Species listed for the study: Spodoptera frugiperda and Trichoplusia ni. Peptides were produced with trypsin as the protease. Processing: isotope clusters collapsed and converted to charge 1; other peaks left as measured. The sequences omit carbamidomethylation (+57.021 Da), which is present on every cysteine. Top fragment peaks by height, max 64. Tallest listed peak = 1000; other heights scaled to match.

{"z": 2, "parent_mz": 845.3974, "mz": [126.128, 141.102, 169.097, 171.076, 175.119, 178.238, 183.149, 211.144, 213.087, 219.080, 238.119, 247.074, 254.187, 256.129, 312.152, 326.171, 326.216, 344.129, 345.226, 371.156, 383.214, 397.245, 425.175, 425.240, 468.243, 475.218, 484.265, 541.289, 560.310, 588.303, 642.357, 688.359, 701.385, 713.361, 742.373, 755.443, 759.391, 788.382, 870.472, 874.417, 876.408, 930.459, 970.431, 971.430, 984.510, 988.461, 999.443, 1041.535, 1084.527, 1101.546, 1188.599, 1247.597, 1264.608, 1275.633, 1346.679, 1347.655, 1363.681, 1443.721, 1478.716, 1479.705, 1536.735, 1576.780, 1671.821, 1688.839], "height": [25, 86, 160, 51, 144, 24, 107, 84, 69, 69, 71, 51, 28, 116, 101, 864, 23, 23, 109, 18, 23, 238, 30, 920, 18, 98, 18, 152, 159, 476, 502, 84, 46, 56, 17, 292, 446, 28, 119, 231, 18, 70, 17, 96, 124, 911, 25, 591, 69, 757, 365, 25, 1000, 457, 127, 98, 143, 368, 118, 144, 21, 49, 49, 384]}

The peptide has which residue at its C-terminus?
R, arginine.

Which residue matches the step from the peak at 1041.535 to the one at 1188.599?
Gap of 147.064 observed, consistent with residue mass 147.068 for phenylalanine (F).

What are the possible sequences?
DMPASFGNDLPAEGLR
Confidence in the match: 0.99

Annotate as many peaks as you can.
175.119,y1
345.226,y3
642.357,y6
755.443,y7
870.472,y8
984.510,y9
1041.535,y10
1188.599,y11
1275.633,y12
1346.679,y13
1443.721,y14
247.074,b2
344.129,b3
713.361,y14-H2O(2+)
219.080,a2
238.119,int PAS-H2O
256.129,int PAS
326.171,int DLP
468.243,int PAEGL

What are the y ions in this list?
y1, y3, y6, y7, y8, y9, y10, y11, y12, y13 and y14.

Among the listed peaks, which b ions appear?
b2 and b3.

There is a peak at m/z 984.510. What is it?
At m/z 984.510: y9, corresponding to the last 9 residues (NDLPAEGLR), charge 1+.

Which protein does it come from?
RING-type E3 ubiquitin transferase (LOC113493052, A0A7E5VEF0, Trichoplusia ni), residues 37 to 52.